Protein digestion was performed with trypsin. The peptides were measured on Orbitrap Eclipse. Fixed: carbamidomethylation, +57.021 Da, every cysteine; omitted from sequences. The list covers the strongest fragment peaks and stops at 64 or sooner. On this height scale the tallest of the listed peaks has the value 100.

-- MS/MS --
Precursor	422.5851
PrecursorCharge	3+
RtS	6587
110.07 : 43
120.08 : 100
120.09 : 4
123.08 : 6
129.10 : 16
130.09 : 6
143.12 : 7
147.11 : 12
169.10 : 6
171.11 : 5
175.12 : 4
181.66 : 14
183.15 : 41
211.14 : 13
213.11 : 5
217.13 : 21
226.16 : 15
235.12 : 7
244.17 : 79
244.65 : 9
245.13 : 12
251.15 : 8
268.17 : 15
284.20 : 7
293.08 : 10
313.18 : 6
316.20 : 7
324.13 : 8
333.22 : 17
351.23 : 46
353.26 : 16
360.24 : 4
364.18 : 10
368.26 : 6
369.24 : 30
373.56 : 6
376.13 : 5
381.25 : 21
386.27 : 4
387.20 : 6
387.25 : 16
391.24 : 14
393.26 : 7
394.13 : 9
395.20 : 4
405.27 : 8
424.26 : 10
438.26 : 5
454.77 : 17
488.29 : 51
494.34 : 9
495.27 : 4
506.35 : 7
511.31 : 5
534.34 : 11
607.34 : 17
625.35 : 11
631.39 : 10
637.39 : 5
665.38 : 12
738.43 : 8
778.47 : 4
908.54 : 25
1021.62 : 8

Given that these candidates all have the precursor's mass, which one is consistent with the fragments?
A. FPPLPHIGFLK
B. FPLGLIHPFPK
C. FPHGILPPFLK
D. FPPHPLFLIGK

Which one? B, FPLGLIHPFPK. How many b and y ions does each candidate match? 4 for A, 15 for B, 5 for C and 4 for D.

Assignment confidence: confident
Annotation:
immonium H: 110.07
immonium F: 120.08
y1-18: 129.10
y1-17: 130.09
internal-LG-28: 143.12
y1: 147.11
internal-LG: 171.11
internal-PL-28: 183.15
internal-PL: 211.14
a2: 217.13
y2-18: 226.16
internal-HP: 235.12
y2: 244.17
y4^2: 244.65
b2: 245.13
internal-IH: 251.15
internal-PLG: 268.17
internal-LGL: 284.20
y5^2: 313.18
y10^3: 373.56
internal-PLGL: 381.25
y3: 391.24
b8^2: 438.26
y8^2: 454.77
y4: 488.29
internal-PLGLI: 494.34
internal-IHPF: 495.27
y9^2: 511.31
y5: 625.35
internal-PLGLIH: 631.39
y6: 738.43
b7: 778.47
y8: 908.54
y9: 1021.62